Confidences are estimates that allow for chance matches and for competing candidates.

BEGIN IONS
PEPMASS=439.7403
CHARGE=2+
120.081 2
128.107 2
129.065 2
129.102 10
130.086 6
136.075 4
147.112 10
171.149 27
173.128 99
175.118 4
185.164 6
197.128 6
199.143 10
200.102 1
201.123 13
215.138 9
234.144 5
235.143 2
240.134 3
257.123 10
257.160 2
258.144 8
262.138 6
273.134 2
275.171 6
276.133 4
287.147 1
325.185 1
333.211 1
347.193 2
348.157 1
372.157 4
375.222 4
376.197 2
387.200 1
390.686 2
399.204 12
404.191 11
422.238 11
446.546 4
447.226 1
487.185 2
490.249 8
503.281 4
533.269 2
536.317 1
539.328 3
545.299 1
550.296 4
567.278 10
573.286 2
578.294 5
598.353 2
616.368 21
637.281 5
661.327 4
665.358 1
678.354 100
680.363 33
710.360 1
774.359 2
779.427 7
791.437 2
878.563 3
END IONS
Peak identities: 147.112 -> y1 +K; 275.171 -> y2 +Q; 422.238 -> y3 +F; 550.296 -> y4 +Q; 678.354 -> y6 +GA; 791.437 -> y7 +L; 201.123 -> b2 +SL; 258.144 -> b3 +G; 129.102 -> y1-H2O; 130.086 -> y1-NH3; 257.160 -> y2-H2O; 533.269 -> y4-NH3; 661.327 -> y6-NH3; 240.134 -> b3-H2O; 173.128 -> a2; 129.065 -> internal GA; 200.102 -> internal AQ; 257.123 -> internal GAQ; 276.133 -> internal QF; 404.191 -> internal QFQ; 120.081 -> imm. F
Peptide candidates:
1) SLGAQFQK	99%
Mods: none; Formula: C39H63N11O12; Theoretical neutral mass: 877.4658 Da; Mass error: +0.3 ppm; Explained intensity: 57%; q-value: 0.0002; Order not shown by the fragments: none

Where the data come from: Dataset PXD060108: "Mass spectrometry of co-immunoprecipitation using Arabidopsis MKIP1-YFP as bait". The biological material was derived from Arabidopsis thaliana. Sample details: strain: Col-0; extract: anti-YFP co-immunoprecipitate. Cleavage enzyme: trypsin. Which instrument? Q Exactive. Charge deconvolution was applied to those fragments whose charge was readable.